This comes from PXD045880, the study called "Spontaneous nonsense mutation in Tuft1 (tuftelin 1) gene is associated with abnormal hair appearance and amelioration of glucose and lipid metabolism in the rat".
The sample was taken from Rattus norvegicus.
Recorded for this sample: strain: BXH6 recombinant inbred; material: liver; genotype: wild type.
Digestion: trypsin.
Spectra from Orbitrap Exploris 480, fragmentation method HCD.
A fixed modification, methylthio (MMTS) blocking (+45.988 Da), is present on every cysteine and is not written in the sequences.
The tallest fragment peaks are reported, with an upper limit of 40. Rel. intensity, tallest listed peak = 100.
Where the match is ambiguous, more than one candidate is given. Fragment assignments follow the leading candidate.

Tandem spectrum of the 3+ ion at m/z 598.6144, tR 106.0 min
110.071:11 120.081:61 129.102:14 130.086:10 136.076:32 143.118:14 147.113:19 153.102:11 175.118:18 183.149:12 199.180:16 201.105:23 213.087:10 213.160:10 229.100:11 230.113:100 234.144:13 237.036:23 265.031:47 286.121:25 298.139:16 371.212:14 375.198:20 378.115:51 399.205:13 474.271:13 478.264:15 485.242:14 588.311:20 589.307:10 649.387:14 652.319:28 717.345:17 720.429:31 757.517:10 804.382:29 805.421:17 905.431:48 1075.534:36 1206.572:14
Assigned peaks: y1 = 175.118 | int(PM-28) = 201.105 | int(PM) = 229.100 | a2 = 237.036 | b2 = 265.031 | int(PMG) = 286.121 | y3 = 375.198 | b3 = 378.115 | int(IPMG) = 399.205 | y4 = 474.271 | y5 = 588.311 | y12^2 = 652.319 | y6 = 717.345 | y7 = 804.382 | y8 = 905.431 | y10 = 1075.534 | y11 = 1206.572
Putative IDs: {"DCLIPMGITSENVAER": 0.99}
Modifications: only the fixed ones
Precursor error: +3.1 ppm
Measured neutral mass: 1792.821 Da